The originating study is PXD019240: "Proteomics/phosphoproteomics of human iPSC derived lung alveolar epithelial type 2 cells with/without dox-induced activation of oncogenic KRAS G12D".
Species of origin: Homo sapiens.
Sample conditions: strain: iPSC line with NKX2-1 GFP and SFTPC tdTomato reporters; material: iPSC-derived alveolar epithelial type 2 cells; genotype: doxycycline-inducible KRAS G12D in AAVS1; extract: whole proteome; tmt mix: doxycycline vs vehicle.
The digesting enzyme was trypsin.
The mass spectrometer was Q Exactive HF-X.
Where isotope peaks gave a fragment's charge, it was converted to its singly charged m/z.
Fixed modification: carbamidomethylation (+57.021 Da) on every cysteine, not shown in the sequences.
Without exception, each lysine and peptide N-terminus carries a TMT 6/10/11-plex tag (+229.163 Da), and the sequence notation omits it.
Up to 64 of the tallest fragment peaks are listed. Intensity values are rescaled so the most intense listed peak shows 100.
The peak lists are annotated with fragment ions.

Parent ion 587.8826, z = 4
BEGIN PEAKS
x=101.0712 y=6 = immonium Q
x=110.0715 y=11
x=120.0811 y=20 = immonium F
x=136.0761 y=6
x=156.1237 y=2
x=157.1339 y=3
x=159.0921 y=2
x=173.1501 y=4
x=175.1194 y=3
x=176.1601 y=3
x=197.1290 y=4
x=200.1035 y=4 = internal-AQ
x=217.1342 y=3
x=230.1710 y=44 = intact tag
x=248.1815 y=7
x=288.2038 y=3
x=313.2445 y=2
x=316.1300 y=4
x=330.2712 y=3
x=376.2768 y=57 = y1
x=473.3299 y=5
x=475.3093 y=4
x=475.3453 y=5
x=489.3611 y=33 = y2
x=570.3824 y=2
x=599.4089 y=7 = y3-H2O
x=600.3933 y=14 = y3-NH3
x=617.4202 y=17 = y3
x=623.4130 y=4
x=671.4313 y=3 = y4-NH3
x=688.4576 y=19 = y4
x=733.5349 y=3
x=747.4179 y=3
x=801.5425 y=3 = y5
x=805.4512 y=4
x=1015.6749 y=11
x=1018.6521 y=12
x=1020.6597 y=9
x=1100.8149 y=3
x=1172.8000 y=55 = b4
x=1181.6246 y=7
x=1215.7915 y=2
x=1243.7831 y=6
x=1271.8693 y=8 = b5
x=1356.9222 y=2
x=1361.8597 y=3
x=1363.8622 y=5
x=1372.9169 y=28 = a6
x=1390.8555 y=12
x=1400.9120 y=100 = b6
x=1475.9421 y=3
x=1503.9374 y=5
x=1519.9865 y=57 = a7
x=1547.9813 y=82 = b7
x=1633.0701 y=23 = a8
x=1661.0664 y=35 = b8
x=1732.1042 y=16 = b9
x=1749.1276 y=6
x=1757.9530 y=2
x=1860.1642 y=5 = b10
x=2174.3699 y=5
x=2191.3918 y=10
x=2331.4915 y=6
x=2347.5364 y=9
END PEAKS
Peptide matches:
  LKKDVEFLAQLK	almost certain
Formula: C99[13C]16H194N20[15N]4O26
Explained intensity: 75%
Backbone bonds with an ion: 8 of 11
Protein match: Phosphatidylinositol 5-phosphate 4-kinase type-2 alpha (PIP4K2A, P48426)
Position in protein: 259-270
Organism: Homo sapiens
Precursor neutral mass: 2347.501 Da
Order not fixed by the main ion series: L1-D4